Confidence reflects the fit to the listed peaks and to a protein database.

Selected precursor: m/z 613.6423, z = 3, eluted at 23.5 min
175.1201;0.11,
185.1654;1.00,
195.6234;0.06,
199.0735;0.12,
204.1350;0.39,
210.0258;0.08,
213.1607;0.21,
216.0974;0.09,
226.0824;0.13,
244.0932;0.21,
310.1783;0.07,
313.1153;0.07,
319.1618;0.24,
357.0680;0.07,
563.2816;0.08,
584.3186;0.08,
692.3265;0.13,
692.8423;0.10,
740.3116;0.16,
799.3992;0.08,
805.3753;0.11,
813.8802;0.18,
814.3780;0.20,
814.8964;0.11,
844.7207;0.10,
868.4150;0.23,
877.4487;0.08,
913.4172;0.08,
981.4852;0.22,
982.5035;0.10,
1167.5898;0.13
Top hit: LVNESESVIKEYEN[Deamidated]GK, 0.99
Modified residues: deamidation on N14
Chemical formula: C79H127N19O31
Calculated mass: 1837.8945 Da
Mass error: +5.7 ppm
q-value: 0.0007
Observed mass: 1837.905 Da
Order taken from the database: L1-V2, N3-E6, S7-V8, E11-E13, G15-K16
Ion assignments: a2 = 185.1654; y2 = 204.1350; b2 = 213.1607; internal NE-CO = 216.0974; internal NE-H2O = 226.0824; internal NE = 244.0932; b3-NH3 = 310.1783; y3 = 319.1618; y6 = 740.3116; y14-NH3^2+ = 805.3753; y14^2+ = 813.8802; y14^2+ isotope = 814.3780; y7 = 868.4150; y8 = 981.4852; y10 = 1167.5898

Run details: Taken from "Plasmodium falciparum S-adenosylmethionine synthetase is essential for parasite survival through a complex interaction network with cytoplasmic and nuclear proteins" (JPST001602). Sample details: organism: Plasmodium falciparum; strain: NF54; extract: streptavidin pull-down of biotinylated proteins; method: nanoLC-MS/MS Orbitrap Exploris 480 DDA positive mode. The proteins underwent trypsin digestion. Fragmentation type: HCD.